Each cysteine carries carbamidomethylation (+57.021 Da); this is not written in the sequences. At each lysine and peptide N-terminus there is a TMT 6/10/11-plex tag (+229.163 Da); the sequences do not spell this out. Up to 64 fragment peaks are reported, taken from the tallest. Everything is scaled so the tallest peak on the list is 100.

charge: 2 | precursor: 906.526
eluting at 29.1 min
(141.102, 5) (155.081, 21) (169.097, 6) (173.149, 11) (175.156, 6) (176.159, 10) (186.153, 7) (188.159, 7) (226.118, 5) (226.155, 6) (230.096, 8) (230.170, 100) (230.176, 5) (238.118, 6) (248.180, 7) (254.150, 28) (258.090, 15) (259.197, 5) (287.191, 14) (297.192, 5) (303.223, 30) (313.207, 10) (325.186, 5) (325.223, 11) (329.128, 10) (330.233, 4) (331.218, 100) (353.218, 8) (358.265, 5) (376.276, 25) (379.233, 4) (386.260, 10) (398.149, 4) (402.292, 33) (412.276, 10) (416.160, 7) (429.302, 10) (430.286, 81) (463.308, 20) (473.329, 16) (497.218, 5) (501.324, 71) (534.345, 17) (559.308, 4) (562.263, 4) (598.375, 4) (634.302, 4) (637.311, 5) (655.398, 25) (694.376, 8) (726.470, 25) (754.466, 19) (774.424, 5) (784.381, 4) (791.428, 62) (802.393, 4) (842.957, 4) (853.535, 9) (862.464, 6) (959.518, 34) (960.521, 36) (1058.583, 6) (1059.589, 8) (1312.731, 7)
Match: TVAPGVVPAPCASK
Confidence: 0.99
Modified residues: only the fixed ones
Neutral mass: 1811.037 Da
Order taken from the database: none
Peak identities: 331.218 = b1; 230.170 = whole tag; 430.286 = b2; 501.324 = b3; 791.428 = y5; 960.521 = y7 iso1; 959.518 = y7; 402.292 = a2; 303.223 = a1; 254.150 = internal PGV; 726.470 = a6; 655.398 = b5; 376.276 = y1; 155.081 = internal PG; 463.308 = y2; 754.466 = b6; 534.345 = y3; 473.329 = a3; 258.090 = internal PC; 329.128 = internal APC; 412.276 = b2-H2O; 853.535 = b7; 353.218 = internal PGVV; 694.376 = y4; 230.096 = internal PC-CO; 416.160 = internal PCAS; 169.097 = internal AP; 862.464 = y6; 1058.583 = y8; 325.186 = internal VAPG; 226.118 = internal APG; 497.218 = internal PAPCA; 358.265 = y1-H2O; 141.102 = internal AP-CO; 598.375 = b4

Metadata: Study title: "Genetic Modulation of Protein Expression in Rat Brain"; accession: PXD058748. organism=Rattus norvegicus. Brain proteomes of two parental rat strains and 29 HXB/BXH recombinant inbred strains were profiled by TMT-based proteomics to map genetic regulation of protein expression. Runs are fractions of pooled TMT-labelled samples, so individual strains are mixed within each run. Sample conditions: material: whole brain. Cleaved with trypsin. Fragmentation by HCD; spectra measured on Orbitrap Fusion.